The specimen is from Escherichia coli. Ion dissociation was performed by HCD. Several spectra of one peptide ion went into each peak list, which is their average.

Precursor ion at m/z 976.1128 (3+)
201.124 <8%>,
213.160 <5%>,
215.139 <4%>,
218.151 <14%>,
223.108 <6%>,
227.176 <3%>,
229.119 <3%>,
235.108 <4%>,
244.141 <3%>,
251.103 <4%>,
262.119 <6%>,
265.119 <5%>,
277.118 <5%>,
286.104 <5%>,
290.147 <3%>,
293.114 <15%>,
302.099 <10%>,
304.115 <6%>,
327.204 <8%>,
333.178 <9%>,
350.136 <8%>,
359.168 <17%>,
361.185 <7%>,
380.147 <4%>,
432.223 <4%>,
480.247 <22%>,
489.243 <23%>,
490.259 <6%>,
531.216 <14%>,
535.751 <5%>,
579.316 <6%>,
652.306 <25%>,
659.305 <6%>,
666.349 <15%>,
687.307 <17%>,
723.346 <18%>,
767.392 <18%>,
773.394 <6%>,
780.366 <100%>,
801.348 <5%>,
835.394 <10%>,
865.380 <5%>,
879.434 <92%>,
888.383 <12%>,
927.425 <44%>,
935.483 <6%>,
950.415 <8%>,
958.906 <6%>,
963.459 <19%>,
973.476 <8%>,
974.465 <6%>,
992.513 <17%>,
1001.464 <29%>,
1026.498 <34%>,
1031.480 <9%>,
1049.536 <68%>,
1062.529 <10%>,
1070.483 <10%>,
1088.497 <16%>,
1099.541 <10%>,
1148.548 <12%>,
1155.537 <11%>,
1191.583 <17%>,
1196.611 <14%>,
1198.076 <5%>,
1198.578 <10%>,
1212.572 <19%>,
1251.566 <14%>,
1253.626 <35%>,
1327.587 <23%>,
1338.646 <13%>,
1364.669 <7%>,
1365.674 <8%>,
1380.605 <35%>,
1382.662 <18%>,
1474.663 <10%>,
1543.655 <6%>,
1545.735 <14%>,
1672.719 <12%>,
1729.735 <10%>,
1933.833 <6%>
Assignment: RSNGDGVGGSVSYEF(diox)EGFGIVGAYGAADR, 0.99
PTMs: dioxidation on F15; Explained intensity: 47%; Cleavages seen: 15 of 28
What each peak is:
y8 780.366
y9 879.434
y11 1049.536
y17^2 927.425
y13 1253.626
y6 652.306
y5 489.243
y7 723.346
y14 1382.662
y10 992.513
int YE 293.114
y12 1196.611
y14-H2O+i 1365.674
int GIVG 327.204
y3 361.185
y14-H2O 1364.669
b19-H2O^2 958.906
int SY-CO 223.108
int GFG 262.119
int YE-CO 265.119
int IV 213.160
int SYE 380.147
int SY 251.103
y4 432.223
int AY 235.108
b2 244.141
y2 290.147